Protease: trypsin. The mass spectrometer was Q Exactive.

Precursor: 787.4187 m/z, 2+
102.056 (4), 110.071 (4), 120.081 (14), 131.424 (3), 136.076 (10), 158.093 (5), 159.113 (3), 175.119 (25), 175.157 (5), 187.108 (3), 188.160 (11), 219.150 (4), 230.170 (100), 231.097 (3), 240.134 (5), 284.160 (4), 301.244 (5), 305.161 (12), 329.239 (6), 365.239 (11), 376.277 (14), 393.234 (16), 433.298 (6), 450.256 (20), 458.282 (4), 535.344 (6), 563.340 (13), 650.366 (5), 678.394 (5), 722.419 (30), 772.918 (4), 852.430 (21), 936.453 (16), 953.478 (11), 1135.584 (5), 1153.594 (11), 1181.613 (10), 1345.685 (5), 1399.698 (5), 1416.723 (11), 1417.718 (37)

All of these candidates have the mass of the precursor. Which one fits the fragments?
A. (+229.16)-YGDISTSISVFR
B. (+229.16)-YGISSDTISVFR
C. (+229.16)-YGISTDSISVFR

Candidate B: (+229.16)-YGISSDTISVFR. Totals of matched b and y ions: 6 for A, 10 for B and 8 for C.

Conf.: 0.99
Peaks accounted for: {"230.170": "tag ion", "722.419": "y6", "175.119": "y1", "852.430": "b6", "450.256": "b2", "393.234": "b1", "120.081": "imm(F)", "563.340": "b3", "305.161": "y2-17", "1153.594": "b9", "953.478": "b7", "365.239": "a1", "136.076": "imm(Y)", "1181.613": "y11", "535.344": "a3", "158.093": "y1-17", "650.366": "b4", "1135.584": "b9-18", "159.113": "internal SV-28", "187.108": "internal SV"}